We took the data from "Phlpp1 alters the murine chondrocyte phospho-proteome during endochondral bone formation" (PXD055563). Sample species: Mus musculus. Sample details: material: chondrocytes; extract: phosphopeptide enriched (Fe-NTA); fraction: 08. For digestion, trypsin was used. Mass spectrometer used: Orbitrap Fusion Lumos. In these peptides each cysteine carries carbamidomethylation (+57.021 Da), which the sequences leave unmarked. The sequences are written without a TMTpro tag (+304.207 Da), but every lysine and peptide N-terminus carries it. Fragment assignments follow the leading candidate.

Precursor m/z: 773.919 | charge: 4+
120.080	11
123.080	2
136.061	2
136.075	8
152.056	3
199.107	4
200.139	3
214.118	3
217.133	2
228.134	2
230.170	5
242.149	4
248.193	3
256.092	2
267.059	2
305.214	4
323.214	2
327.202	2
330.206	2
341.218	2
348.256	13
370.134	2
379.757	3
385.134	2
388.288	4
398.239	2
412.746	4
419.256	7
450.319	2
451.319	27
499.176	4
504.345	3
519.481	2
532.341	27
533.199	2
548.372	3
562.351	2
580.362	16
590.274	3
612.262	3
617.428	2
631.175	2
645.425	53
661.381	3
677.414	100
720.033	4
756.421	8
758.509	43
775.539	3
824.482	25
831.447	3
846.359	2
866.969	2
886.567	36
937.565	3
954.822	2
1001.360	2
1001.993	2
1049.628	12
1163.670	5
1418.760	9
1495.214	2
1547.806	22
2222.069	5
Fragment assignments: 451.319: y1, 580.362: y2, 677.414: y3, 824.482: y4, 412.746: y4^2, 937.565: y5, 419.256: b1, 532.341: b2, 645.425: b3, 758.509: b4, 886.567: b5, 1049.628: b6, 1163.670: b7, 562.351: y2-H2O, 330.206: y3-H2O^2, 1418.760: b10-H3PO4, 1547.806: b11-H3PO4, 504.345: a2, 617.428: a3, 200.139: internal NI-CO, 214.118: internal VN, 228.134: internal NI, 242.149: internal LQ, 327.202: internal VNI, 341.218: internal NII, 398.239: internal LAVN, 120.080: immonium F, 136.075: immonium Y, 305.214: intact tag
Suggested sequence: NLLLQYNS[+79.9663]GEELAVNIIFPEK
Chance of being right: 0.99
Not ruled out: none in contention
Molecular formula: C126[13C]14H225N28[15N]4O43P | Theoretical neutral mass: 3091.6492 Da | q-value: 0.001 | Protein's organism: Mus musculus